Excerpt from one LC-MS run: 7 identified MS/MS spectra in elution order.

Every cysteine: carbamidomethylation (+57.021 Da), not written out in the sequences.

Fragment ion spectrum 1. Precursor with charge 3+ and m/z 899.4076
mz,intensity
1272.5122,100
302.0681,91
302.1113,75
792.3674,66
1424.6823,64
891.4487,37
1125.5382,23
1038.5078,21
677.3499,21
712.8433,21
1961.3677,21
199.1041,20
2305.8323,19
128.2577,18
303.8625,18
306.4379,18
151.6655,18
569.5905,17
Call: TSNNHLEM[+15.9949]EAEPTTSFVDGTVEGSK
Match confidence: probable, 90%
Alternatives: nothing close
Monoisotopic mass: 2695.1919 Da
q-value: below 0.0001
Peak annotations: b11 = 1272.5122; y8 = 792.3674; y14 = 1424.6823; y9 = 891.4487; y11 = 1125.5382; y10 = 1038.5078; y7 = 677.3499; y14++ = 712.8433

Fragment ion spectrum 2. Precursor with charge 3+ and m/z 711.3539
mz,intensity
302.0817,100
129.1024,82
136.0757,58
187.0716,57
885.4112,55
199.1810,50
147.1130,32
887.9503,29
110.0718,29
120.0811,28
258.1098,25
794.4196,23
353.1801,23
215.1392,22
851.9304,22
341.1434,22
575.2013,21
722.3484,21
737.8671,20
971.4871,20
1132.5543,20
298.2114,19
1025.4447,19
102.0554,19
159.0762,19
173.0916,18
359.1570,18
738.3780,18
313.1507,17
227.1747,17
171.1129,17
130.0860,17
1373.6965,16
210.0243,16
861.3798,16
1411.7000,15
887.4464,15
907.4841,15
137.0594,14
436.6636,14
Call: ADATADLTGAIEAGNKEDIEK
Match confidence: probable, 90%
Alternatives: nothing close
Monoisotopic mass: 2131.0281 Da
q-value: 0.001
Peak annotations: y1-H2O = 129.1024; b2 = 187.0716; y1 = 147.1130; y17++ isotope = 887.9503; b3 = 258.1098; y15++ = 794.4196; y16++ = 851.9304; b4-H2O = 341.1434; y14++ = 737.8671; y10 = 1132.5543; immonium E = 102.0554; a2 = 159.0762; b4 = 359.1570; y1-NH3 = 130.0860; y13 = 1373.6965; y17++ = 887.4464

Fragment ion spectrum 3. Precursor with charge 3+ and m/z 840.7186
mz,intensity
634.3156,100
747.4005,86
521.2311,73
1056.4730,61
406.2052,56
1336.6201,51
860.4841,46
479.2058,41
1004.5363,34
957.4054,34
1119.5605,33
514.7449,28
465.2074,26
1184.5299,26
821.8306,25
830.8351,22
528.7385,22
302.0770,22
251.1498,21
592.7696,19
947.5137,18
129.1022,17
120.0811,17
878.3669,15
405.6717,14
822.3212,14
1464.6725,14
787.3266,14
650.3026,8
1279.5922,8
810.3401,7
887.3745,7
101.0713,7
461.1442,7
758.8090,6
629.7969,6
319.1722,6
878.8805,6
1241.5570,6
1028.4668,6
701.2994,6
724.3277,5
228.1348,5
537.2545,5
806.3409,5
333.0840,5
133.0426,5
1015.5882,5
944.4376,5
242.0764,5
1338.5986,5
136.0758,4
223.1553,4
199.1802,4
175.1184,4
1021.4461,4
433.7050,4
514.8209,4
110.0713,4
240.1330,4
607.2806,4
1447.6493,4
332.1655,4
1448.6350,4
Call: LHFHDCFVQGCDGSLLLDSSGR
Match confidence: confident, 99%
Alternatives: nothing close
Monoisotopic mass: 2519.1322 Da
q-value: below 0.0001
Peak annotations: y6 = 634.3156; y7 = 747.4005; y5 = 521.2311; b8 = 1056.4730; y4 = 406.2052; y13 = 1336.6201; y8 = 860.4841; b7++ = 479.2058; y10 = 1004.5363; b7 = 957.4054; y11 = 1119.5605; b9 = 1184.5299; b14-H2O++ = 821.8306; b14++ = 830.8351; b8++ = 528.7385; b2 = 251.1498; b9++ = 592.7696; y9 = 947.5137; immonium F = 120.0811; b15-H2O++ = 878.3669; b6++ = 405.6717; b14-NH3++ = 822.3212; y14 = 1464.6725; b13++ = 787.3266; b5 = 650.3026; y12 = 1279.5922; b6 = 810.3401; b15++ = 887.3745; immonium Q = 101.0713; int. QGCD = 461.1442; b12++ = 758.8090; y3 = 319.1722; b10 = 1241.5570; b11++ = 701.2994; y14-NH3++ = 724.3277; int. VQ = 228.1348; int. GCD = 333.0840; immonium C(cam) = 133.0426; a2 = 223.1553; y1 = 175.1184; immonium H = 110.0713; y14-NH3 = 1447.6493

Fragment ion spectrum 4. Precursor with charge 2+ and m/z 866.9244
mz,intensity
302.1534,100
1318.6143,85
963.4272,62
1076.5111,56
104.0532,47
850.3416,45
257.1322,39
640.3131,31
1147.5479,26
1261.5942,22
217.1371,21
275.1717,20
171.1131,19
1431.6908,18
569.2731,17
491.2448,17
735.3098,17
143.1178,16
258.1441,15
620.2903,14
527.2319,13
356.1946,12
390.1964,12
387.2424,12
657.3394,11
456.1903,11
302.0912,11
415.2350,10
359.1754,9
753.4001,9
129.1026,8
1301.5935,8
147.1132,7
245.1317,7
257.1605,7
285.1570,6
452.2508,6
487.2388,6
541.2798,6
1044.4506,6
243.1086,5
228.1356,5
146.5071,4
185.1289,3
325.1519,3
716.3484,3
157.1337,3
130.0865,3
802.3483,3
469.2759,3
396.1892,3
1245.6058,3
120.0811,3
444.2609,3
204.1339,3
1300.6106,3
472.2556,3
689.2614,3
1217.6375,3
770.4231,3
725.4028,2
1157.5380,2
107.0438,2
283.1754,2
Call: GLMIGNALLDDETDQK
Match confidence: confident, 99%
Alternatives: nothing close
Monoisotopic mass: 1731.8349 Da
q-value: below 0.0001
Peak annotations: b3 = 302.1534; y12 = 1318.6143; y8 = 963.4272; y9 = 1076.5111; immonium M = 104.0532; y7 = 850.3416; b7-NH3 = 640.3131; y10 = 1147.5479; y11 = 1261.5942; int. LM-CO = 217.1371; y2 = 275.1717; b2 = 171.1131; y13 = 1431.6908; b6-NH3 = 569.2731; y4 = 491.2448; y6 = 735.3098; a2 = 143.1178; y2-NH3 = 258.1441; y5 = 620.2903; int. IGNA = 356.1946; y3 = 390.1964; a4 = 387.2424; b7 = 657.3394; b4 = 415.2350; b8-NH3 = 753.4001; y1-H2O = 129.1026; y12-NH3 = 1301.5935; y1 = 147.1132; int. LM = 245.1317; y2-H2O = 257.1605; int. IGN = 285.1570; int. GNA = 243.1086; int. AL = 185.1289; y13++ = 716.3484; int. AL-CO = 157.1337; y1-NH3 = 130.0865; a5 = 444.2609; y12-H2O = 1300.6106; b5 = 472.2556; b8 = 770.4231

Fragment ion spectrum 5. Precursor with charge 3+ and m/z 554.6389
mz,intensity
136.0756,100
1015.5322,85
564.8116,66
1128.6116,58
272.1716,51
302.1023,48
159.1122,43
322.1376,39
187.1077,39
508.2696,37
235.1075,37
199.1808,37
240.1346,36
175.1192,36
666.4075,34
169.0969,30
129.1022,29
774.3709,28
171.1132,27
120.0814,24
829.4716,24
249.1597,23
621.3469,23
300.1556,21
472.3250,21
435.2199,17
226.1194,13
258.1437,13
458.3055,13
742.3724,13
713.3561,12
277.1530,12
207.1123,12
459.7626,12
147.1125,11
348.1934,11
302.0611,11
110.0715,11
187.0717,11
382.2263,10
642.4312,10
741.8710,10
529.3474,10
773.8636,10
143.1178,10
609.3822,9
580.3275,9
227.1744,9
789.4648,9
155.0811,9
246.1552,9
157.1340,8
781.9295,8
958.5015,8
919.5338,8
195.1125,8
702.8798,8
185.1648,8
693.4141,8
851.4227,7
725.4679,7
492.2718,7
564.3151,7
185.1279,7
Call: VSAYILGEYGHLLAR
Match confidence: confident, 99%
Alternatives: nothing close
Monoisotopic mass: 1660.8937 Da
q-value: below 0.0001
Peak annotations: immonium Y = 136.0756; y9 = 1015.5322; y10++ = 564.8116; y10 = 1128.6116; a2 = 159.1122; int. SAY = 322.1376; b2 = 187.1077; y9++ = 508.2696; int. AY = 235.1075; int. IL-CO = 199.1808; b3-H2O = 240.1346; y1 = 175.1192; y6 = 666.4075; b2-H2O = 169.0969; int. LG = 171.1132; y7 = 829.4716; int. YI-CO = 249.1597; y11++ = 621.3469; int. LGE = 300.1556; y4 = 472.3250; b3 = 258.1437; int. YI = 277.1530; int. AY-CO = 207.1123; int. AYI = 348.1934; immonium H = 110.0715; int. GE = 187.0717; int. LG-CO = 143.1178; y5 = 609.3822; int. IL = 227.1744; y2 = 246.1552; int. LA-CO = 157.1340; y14++ = 781.9295; y8 = 958.5015; y12++ = 702.8798; int. LA = 185.1279

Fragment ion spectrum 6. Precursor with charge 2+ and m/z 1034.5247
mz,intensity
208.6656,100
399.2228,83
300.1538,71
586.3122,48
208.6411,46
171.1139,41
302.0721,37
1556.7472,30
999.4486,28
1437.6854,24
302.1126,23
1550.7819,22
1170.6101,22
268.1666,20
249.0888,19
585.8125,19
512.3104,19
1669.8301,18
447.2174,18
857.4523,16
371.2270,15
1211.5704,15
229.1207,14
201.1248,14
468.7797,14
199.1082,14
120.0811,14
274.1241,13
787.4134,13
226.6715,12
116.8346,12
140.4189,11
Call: GIEVIMDVVLNHTAEGNEK
Match confidence: probable, 90%
Alternatives: nothing close
Monoisotopic mass: 2067.0307 Da
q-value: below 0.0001
Peak annotations: b4 = 399.2228; b3 = 300.1538; b2 = 171.1139; y14 = 1556.7472; y9 = 999.4486; b5 = 512.3104; y15 = 1669.8301; y4 = 447.2174; b8 = 857.4523

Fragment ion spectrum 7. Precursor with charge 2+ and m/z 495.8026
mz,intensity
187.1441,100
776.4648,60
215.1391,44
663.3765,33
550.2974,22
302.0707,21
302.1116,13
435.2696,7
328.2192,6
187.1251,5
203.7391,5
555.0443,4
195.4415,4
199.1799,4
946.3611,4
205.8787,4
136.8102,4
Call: TLLLDLFR
Match confidence: confident, 99%
Alternatives: nothing close
Monoisotopic mass: 989.5910 Da
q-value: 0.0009
Peak annotations: a2 = 187.1441; y6 = 776.4648; b2 = 215.1391; y5 = 663.3765; y4 = 550.2974; y3 = 435.2696; b3 = 328.2192

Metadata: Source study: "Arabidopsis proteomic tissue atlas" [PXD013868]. Sample source (organism): Arabidopsis thaliana. The sample: strain: Columbia-0; genotype: wild type. Peptides were produced with trypsin as the protease. Spectra were recorded on Q Exactive HF using HCD fragmentation.